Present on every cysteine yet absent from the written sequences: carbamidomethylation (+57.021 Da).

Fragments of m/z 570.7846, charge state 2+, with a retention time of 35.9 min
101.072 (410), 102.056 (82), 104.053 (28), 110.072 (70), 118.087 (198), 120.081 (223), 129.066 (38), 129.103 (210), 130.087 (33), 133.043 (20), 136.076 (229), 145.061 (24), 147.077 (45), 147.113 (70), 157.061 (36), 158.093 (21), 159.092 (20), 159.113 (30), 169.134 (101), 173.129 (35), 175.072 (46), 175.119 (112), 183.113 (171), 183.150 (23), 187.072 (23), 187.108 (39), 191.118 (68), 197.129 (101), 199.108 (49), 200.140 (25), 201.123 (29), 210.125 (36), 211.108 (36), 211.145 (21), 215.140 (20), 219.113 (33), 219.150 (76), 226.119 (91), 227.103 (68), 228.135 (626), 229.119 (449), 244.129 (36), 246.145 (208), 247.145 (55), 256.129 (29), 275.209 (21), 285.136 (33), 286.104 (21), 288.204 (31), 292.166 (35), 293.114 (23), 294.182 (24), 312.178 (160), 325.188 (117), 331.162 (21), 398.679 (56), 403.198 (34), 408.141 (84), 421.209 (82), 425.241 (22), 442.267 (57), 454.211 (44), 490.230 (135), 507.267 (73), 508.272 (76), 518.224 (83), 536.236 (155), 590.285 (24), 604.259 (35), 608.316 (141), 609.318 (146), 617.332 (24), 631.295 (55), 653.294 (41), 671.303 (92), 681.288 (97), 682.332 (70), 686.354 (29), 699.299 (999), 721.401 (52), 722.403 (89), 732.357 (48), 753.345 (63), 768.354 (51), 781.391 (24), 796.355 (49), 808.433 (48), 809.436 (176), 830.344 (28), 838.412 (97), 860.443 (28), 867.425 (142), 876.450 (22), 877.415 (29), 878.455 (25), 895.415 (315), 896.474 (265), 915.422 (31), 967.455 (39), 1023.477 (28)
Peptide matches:
* KYEDYPVQV [99%]
Mods: none; Precursor error: +4.2 ppm; Matched intensity: 51%; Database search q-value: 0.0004; Peptide ends: one end was not made by the enzyme
Matched peaks: {"101.072": "immonium Q", "102.056": "immonium E", "118.087": "y1+", "136.076": "immonium Y", "228.135": "y2-H2O+", "229.119": "y2-NH3+", "246.145": "y2+", "292.166": "b2+", "325.188": "internal PVQ", "398.679": "b6++", "403.198": "b3-H2O+", "408.141": "internal YED", "421.209": "b3+", "425.241": "y4-NH3+", "442.267": "y4+", "518.224": "b4-H2O+", "536.236": "b4+", "671.303": "a5+", "681.288": "b5-H2O+", "699.299": "b5+", "768.354": "a6+", "796.355": "b6+", "867.425": "a7+", "877.415": "b7-H2O+", "895.415": "b7+", "1023.477": "b8+"}

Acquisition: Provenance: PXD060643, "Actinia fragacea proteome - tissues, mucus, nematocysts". Biological source: Actinia fragacea. Conditions of this sample: extract: SDT buffer protein extract, trypsin digest. The proteins were cleaved with trypsin. Precursors were fragmented using HCD; instrument: Q Exactive HF.